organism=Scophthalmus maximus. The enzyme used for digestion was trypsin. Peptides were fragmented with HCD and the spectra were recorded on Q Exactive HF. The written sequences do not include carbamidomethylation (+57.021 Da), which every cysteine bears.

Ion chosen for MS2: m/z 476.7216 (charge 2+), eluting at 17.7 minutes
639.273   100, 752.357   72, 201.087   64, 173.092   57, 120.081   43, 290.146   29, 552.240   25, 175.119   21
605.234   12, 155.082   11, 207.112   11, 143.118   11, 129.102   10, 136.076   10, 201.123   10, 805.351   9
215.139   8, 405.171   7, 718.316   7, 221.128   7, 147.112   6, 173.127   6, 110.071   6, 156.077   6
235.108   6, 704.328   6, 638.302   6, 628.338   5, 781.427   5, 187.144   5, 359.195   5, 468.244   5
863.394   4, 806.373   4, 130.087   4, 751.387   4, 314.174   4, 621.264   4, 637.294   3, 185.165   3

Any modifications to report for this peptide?
None to report.

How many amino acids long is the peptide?
8 residues.

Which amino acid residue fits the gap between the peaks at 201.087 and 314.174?
The distance between the peaks is 113.087, which fits the residue mass of leucine or isoleucine (L/I), 113.084.

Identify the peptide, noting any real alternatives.
* AEISFDDR: very high

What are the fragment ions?
639.273 = y5; 752.357 = y6; 201.087 = b2; 173.092 = a2; 120.081 = imm F; 290.146 = y2; 552.240 = y4; 175.119 = y1; 207.112 = internal-SF-CO; 201.123 = internal-IS; 405.171 = y3; 173.127 = internal-IS-CO; 235.108 = internal-SF; 863.394 = y7-H2O; 314.174 = b3; 621.264 = y5-H2O

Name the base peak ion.
Peak m/z 639.273 -> y5: the last 5 residues (SFDDR), charge 1+.

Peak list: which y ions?
y1, y2, y3, y4, y5 and y6.

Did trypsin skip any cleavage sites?
Zero.